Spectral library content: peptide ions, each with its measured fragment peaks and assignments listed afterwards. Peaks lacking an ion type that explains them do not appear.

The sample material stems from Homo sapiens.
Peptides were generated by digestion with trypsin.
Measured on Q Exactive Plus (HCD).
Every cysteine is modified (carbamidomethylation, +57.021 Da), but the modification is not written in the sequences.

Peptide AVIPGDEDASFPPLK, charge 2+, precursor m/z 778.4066
1272.608/512 "y12"
1176.558/185 "y11 iso1"
1175.547/167 "y11"
759.434/229 "y7"
688.391/102 "y6"
636.808/745 "y12²⁺"
601.368/143 "y5"
514.176/147 "PGDED internal"
454.301/999 "y4"
436.292/99 "y4-H2O"
399.149/123 "PGDE internal"
357.247/117 "y3"
284.195/127 "b3"
270.107/172 "PGD internal"
171.112/711 "b2"
147.112/478 "y1"
143.117/363 "a2"
130.086/205 "y1-NH3"
129.102/473 "y1-H2O"
120.081/422 "Imm-F"
102.055/159 "Imm-E"
Confidence: 99%

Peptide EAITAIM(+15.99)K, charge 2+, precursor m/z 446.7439
692.400/89 "y6"
628.402/104 "y6-CH4SO"
579.315/519 "y5"
515.318/417 "y5-CH4SO"
478.269/314 "y4"
414.271/176 "y4-CH4SO"
407.233/205 "y3"
397.207/95 "b4-H2O"
343.234/88 "y3-CH4SO"
294.147/322 "y2"
286.175/99 "a3"
230.149/141 "y2-CH4SO"
201.087/159 "b2"
183.076/275 "b2-H2O"
173.092/315 "a2"
147.113/979 "y1"
130.086/491 "y1-NH3"
129.102/999 "y1-H2O"
102.055/129 "a1"
Confidence: 99%

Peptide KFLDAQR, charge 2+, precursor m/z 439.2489
749.393/999 "y6"
602.324/789 "y5"
489.241/310 "y4"
374.214/550 "y3"
303.177/257 "y2"
286.151/133 "y2-NH3"
175.119/873 "y1"
158.092/165 "y1-NH3"
120.081/531 "Imm-F"
112.087/122 "Imm-R-NH3"
101.108/111 "a1"
101.071/128 "Imm-Q"
Confidence: 99%

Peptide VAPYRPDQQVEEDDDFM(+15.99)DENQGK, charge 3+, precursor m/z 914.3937
1458.529/111 "y12"
1329.492/142 "y11"
1286.027/134 "y21²⁺"
1283.632/140 "b11"
1265.487/93 "y11-CH4SO"
1254.040/143 "y21-CH4SO²⁺"
1214.454/166 "y10"
1154.599/194 "b10"
1150.461/106 "y10-CH4SO"
1126.599/104 "a10"
1099.433/166 "y9"
1055.528/360 "b9"
1035.437/95 "y9-CH4SO"
1027.530/111 "a9"
927.468/167 "b8"
920.409/155 "y8-CH4SO"
837.340/377 "y7"
799.410/195 "b7"
773.341/197 "y7-CH4SO"
757.363/249 "PYRPDQ internal"
690.305/527 "y6"
629.304/401 "PYRPD internal"
587.330/189 "b5"
575.278/303 "y5"
557.268/330 "y5-H2O"
528.267/167 "b9²⁺"
446.235/407 "y4"
417.224/355 "PYR internal"
332.193/204 "y3"
315.164/210 "y3-NH3"
314.182/97 "y3-H2O"
229.118/123 "VE internal"
204.134/432 "y2"
171.113/679 "b2"
147.113/112 "y1"
143.118/999 "a2"
129.102/167 "y1-H2O"
120.081/200 "Imm-F"
102.055/107 "Imm-E"
101.071/136 "Imm-Q"
Confidence: 99%